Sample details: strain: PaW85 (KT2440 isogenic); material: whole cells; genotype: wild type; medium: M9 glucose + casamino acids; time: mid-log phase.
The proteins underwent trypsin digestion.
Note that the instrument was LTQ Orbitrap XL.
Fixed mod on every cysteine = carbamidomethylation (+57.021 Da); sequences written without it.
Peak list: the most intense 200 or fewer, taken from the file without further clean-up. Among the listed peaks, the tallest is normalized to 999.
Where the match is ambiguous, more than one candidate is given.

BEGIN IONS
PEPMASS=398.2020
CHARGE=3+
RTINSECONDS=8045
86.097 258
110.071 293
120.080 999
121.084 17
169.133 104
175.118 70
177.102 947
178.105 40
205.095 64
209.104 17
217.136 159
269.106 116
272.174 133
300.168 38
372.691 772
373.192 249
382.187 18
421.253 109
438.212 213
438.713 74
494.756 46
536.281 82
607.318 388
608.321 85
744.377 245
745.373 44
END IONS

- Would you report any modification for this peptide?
  No.

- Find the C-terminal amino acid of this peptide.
  R, arginine.

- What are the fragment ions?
  175.118: y1 +R
421.253: y3 +FV
536.281: y4 +D
607.318: y5 +A
744.377: y6 +H
372.691: y6++
438.212: y7++ +M
494.756: y8++ +I
205.095: b2 +GF
300.168: b3-H2O
177.102: a2
209.104: internal HA
269.106: internal MH
382.187: internal IMH
86.097: immonium L/I
110.071: immonium H
120.080: immonium F
121.084: immonium F isotope
178.105: a2 isotope
373.192: y6++ isotope
438.713: y7++ isotope
608.321: y5 isotope

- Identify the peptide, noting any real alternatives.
  * GFIMHADFVR (prob. 99%)

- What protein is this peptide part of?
  Large ribosomal subunit protein bL25 (rplY, Q88PX7), residues 86 to 95.

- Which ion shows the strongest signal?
  You are looking at immonium F at m/z 120.080, which corresponds to the immonium ion of phenylalanine.

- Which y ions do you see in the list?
  y1, y3, y4, y5, y6, y7 and y8.